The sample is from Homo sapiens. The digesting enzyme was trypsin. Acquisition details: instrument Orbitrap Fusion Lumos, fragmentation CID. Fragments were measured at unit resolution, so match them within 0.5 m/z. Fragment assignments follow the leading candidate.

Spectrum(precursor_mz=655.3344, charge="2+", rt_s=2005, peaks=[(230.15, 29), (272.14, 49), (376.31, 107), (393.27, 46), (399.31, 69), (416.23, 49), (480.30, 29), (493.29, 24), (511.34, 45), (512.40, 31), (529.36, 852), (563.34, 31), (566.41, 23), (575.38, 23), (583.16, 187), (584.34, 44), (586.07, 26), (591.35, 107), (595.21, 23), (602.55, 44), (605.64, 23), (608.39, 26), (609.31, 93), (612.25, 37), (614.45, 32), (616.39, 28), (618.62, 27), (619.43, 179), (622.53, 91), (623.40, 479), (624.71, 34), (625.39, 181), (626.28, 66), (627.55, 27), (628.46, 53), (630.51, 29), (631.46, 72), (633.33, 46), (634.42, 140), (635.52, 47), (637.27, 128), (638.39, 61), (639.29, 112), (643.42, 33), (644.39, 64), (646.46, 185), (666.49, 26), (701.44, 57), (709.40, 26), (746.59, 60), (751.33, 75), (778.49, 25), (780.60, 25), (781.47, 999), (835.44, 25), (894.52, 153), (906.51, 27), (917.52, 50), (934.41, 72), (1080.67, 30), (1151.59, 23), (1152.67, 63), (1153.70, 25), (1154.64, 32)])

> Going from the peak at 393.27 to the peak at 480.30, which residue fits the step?
The difference is 87.03, which corresponds to serine (S), residue mass 87.03.

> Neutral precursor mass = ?
Neutral mass = 2 × (m/z − 1.00728) = 1308.654 Da.

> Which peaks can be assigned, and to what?
416.23 is y4; 529.36 is y5 +L; 644.39 is y6 +D; 701.44 is y7 +G; 917.52 is y9 +SE; 393.27 is b1 +(tmt)-Y; 480.30 is b2 +S; 609.31 is b3 +E; 666.49 is b4 +G; 781.47 is b5 +D; 894.52 is b6 +L; 399.31 is y4-NH3; 511.34 is y5-H2O; 591.35 is b3-H2O; 646.46 is precursor-H2O 2+

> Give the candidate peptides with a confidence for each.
{"(tmt)-YSEGDLPGSR": "99%"}